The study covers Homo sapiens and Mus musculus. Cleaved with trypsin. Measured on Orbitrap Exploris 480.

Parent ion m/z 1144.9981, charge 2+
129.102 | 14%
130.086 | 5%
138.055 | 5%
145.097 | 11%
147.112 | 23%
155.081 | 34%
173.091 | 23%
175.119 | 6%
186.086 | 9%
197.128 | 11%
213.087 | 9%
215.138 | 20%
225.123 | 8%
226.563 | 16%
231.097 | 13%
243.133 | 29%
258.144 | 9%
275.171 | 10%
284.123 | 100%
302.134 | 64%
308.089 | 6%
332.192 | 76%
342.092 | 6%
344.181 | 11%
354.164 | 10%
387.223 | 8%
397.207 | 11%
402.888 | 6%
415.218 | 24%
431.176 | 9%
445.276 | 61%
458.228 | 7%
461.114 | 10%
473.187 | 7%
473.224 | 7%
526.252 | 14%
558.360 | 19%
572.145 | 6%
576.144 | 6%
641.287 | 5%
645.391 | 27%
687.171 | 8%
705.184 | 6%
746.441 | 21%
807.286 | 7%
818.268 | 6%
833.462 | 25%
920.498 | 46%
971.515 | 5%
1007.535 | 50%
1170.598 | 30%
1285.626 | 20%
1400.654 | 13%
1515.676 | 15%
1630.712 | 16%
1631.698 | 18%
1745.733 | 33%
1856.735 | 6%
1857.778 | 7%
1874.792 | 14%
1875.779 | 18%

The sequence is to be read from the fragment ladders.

From precursor m/z 1144.9981 and charge 2+, the neutral mass comes to 2287.982 Da.

From the C-terminus, the y series, with water plus one proton (19.018) as its origin:
y1 147.112: +128.094 = K
y2 275.171: +128.059 = Q
y3 332.192: +57.021 = G
y4 445.276: +113.084 = L/I
y5 558.360: +113.084 = L/I
y6 645.391: +87.031 = S
y7 746.441: +101.050 = T
y9 920.498: +174.057 = a mass that would fit S + S
y10 1007.535: +87.037 = S
y11 1170.598: +163.063 = Y
y12 1285.626: +115.028 = D
y13 1400.654: +115.028 = D
y14 1515.676: +115.022 = D
y15 1630.712: +115.036 = D
y16 1745.733: +115.021 = D
From: last y ion; to: whole peptide (MH+); difference: 543.26 = a gap, left open

b series from the N-terminal end, starting value H+ (1.007):
b2 173.091: +172.084 = a gap that could be A + T
b3 302.134: +129.043 = E
b4 415.218: +113.084 = L/I

Across the two ladders, b 415.218 to the complement of y 1745.733: 129.05 = E

Result: <gap 172.084>ELEDDDDDYS<gap 174.057>TSLLGQK, incomplete where a mass is shown. Leu and Ile weigh the same, so both are written L.

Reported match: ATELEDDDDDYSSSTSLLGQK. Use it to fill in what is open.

Gap 172.084 -> AT (172.085)
Gap 174.057 -> SS (174.064)
The whole peptide comes to 2287.982 Da, against 2287.982 measured.

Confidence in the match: confident, 99%
Ion assignments:
m/z 284.123: b3-18
m/z 332.192: y3
m/z 302.134: b3
m/z 445.276: y4
m/z 1007.535: y10
m/z 920.498: y9
m/z 155.081: b2-18
m/z 1745.733: y16
m/z 1170.598: y11
m/z 243.133: internal EL
m/z 645.391: y6
m/z 415.218: b4
m/z 147.112: y1
m/z 173.091: b2
m/z 746.441: y7
m/z 1285.626: y12
m/z 215.138: internal EL-28
m/z 558.360: y5
m/z 1630.712: y15
m/z 1515.676: y14
m/z 526.252: b5-18
m/z 129.102: y1-18
m/z 1400.654: y13
m/z 231.097: internal TE
m/z 397.207: b4-18
m/z 145.097: a2
m/z 344.181: internal TEL
m/z 275.171: y2
m/z 461.114: internal DDDD
m/z 258.144: y2-17
m/z 213.087: internal TE-18
m/z 186.086: internal GQ
m/z 387.223: a4
m/z 225.123: internal EL-18
m/z 473.187: internal LEDD
m/z 473.224: internal TELE
m/z 130.086: y1-17